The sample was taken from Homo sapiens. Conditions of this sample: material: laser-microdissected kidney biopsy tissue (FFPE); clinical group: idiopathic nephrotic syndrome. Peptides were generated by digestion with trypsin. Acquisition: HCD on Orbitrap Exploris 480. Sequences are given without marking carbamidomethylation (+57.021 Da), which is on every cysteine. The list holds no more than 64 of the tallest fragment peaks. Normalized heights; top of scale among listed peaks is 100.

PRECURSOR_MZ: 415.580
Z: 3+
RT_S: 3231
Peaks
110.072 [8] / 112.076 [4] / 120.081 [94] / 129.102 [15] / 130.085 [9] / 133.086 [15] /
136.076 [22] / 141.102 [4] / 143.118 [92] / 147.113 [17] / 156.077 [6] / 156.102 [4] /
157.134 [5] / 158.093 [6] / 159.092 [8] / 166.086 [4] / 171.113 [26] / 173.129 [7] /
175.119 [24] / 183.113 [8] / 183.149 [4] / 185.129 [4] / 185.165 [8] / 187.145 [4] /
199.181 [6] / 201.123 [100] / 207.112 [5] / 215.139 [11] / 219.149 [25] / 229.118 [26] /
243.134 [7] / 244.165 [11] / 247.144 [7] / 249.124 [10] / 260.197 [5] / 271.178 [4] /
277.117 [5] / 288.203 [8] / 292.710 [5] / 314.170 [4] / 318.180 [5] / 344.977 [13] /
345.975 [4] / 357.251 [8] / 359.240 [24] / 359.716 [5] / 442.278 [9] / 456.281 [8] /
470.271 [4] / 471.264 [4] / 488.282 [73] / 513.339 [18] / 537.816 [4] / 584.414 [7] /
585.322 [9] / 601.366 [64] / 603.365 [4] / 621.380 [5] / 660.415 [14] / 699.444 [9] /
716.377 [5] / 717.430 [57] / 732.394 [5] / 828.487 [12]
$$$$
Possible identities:
1. GIVFEDVK[Methyl]VPK (prob. 60%)
Neutral mass: 1243.718 Da
Explained peaks:
147.113,y1
244.165,y2
584.414,y5
292.710,y5++
699.444,y6
828.487,y7
488.282,y8++
537.816,y9++
171.113,b2
129.102,y1-H2O
130.085,y1-NH3
143.118,a2
456.281,internal DVK[Methyl]V
120.081,F immonium